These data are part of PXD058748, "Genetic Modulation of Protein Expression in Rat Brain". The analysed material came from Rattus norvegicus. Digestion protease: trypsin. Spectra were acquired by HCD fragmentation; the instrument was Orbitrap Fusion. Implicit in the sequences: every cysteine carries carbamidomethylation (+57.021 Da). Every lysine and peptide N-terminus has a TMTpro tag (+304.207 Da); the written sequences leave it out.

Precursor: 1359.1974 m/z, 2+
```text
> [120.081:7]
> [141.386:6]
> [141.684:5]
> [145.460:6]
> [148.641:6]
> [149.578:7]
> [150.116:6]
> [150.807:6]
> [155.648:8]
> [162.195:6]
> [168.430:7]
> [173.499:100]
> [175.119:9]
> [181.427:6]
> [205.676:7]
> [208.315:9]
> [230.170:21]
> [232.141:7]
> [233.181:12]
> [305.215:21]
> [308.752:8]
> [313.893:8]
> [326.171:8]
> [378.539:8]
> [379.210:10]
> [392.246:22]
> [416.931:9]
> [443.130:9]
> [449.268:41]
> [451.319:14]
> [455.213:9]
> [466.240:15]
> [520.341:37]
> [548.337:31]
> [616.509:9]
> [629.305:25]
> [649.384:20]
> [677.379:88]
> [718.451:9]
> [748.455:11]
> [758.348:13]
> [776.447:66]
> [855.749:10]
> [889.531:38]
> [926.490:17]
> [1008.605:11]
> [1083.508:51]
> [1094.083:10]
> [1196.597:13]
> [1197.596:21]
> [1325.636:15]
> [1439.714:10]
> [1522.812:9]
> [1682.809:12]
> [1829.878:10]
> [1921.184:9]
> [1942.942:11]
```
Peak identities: 175.119 = y1 +R | 232.141 = y2 +G | 379.210 = y3 +F | 466.240 = y4 +S | 629.305 = y5 +Y | 758.348 = y6 +E | 1083.508 = y9 +PVE | 1196.597 = y10 +I | 1325.636 = y11 +E | 392.246 = b1 +S | 449.268 = b2 +G | 548.337 = b3 +V | 677.379 = b4 +E | 776.447 = b5 +V | 889.531 = b6 +L | 520.341 = a3 | 649.384 = a4 | 748.455 = a5 | 326.171 = internal PVE | 455.213 = internal PVEE | 120.081 = imm. F | 305.215 = tag ion
ID: SGVEVLFNELEIPVEEYSFGR [99%]
Mods: only the fixed ones; Precursor mass error: -4.3 ppm; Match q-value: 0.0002; From protein: Unconventional myosin-Ib (Myo1b, Q05096); Protein positions: 662-682; Organism: Rattus norvegicus